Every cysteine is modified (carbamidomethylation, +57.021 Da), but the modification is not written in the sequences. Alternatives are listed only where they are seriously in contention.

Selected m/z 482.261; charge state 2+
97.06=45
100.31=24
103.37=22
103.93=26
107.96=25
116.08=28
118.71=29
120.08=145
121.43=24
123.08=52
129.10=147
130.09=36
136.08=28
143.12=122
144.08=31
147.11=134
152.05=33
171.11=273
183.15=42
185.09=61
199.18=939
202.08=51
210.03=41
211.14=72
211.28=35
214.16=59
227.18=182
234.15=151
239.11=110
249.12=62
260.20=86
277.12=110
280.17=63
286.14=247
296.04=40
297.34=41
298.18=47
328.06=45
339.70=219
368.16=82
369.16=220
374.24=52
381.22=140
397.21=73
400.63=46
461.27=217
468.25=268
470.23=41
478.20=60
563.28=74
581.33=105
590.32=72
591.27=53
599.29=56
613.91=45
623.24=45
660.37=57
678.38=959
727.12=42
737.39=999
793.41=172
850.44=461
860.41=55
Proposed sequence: LGDPLSFSK
How sure: near certain
Monoisotopic mass: 962.5073 Da | Matched intensity: 47% | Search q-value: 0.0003 | Source protein: 1-phosphatidylinositol 4-kinase (PBANKA_1109400, A0A509AKC0) | Organism: Plasmodium berghei | Neutral mass: 962.507 Da | Stretches of unproven order: none
Peak assignments: immonium F at 120.08, y1-18 at 129.10, y1-17 at 130.09, a2 at 143.12, y1 at 147.11, b2 at 171.11, PL-28 internal at 183.15, PL internal at 211.14, y2 at 234.15, PLS-18 internal at 280.17, b3 at 286.14, PLS internal at 298.18, y6^2 at 339.70, y3 at 381.22, y7^2 at 397.21, y4 at 468.25, y5 at 581.33, y6-18 at 660.37, y6 at 678.38, y7 at 793.41, y8 at 850.44

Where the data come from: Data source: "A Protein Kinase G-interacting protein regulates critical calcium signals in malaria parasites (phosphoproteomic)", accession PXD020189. The material is from Plasmodium berghei ANKA. Proteolytic enzyme: trypsin. Instrument = Orbitrap Fusion Lumos.